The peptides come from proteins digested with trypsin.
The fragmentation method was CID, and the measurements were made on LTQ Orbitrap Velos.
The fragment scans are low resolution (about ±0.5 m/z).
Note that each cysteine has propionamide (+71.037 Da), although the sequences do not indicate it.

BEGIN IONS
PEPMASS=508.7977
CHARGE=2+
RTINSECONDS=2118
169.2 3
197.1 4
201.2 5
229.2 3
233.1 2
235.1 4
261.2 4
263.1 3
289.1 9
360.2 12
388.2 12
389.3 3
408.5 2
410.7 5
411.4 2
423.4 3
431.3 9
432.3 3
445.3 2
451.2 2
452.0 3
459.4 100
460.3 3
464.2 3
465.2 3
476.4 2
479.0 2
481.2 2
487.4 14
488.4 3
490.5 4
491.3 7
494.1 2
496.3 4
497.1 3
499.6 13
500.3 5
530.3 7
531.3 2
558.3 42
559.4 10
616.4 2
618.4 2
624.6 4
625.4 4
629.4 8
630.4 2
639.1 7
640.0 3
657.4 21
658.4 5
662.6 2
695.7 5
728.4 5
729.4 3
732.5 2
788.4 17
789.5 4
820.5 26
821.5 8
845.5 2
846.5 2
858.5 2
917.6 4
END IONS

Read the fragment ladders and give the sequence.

Neutral mass 1015.581 Da (precursor m/z 508.7977, 2+).

y ladder (C-terminus first), start = water + proton (19.018):
y ion 289.1: +270.1 = a gap consistent with N + R
y ion 388.2: +99.1 = V
y ion 487.4: +99.2 = V
y ion 558.3: +70.9 = A
y ion 657.4: +99.1 = V
y ion 820.5: +163.1 = Y
y ion 917.6: +97.1 = P
Difference between MH+ and the last y ion: 99.0 = V

From the N-terminus, the b series, with one proton (1.007) as its origin:
b2 197.1: +196.1 = a gap consistent with P + V
b3 360.2: +163.1 = Y
b5 530.3: +170.1 = a gap consistent with A + V, or G + L/I
b6 629.4: +99.1 = V
b7 728.4: +99.0 = V
From the final b ion to the full peptide (MH+, water subtracted): 270.2 = a gap consistent with N + R

So far the sequence reads VPYVAVV{270.1}, with masses in place of the unread parts.

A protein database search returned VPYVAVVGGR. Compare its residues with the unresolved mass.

270.1: GGR, 270.144 by calculation
The whole peptide comes to 1015.581 Da, against 1015.581 measured.

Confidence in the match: 0.99
Fragment annotation: y(3) at 289.1, y(4) at 388.2, y(5) at 487.4, y(6) at 558.3, y(7) at 657.4, y(8) at 820.5, y(9) at 917.6, b(2) at 197.1, b(3) at 360.2, b(5) at 530.3, b(6) at 629.4, b(7) at 728.4, a(2) at 169.2, a(4) at 431.3, y(9)++ or b(4) at 459.4, prec-H2O++ at 499.6, y(4) iso1 at 389.3, y(5) iso1 at 488.4, b(5) iso1 at 531.3, y(6) iso1 at 559.4, b(6) iso1 at 630.4, y(7) iso1 at 658.4, y(8) iso1 at 821.5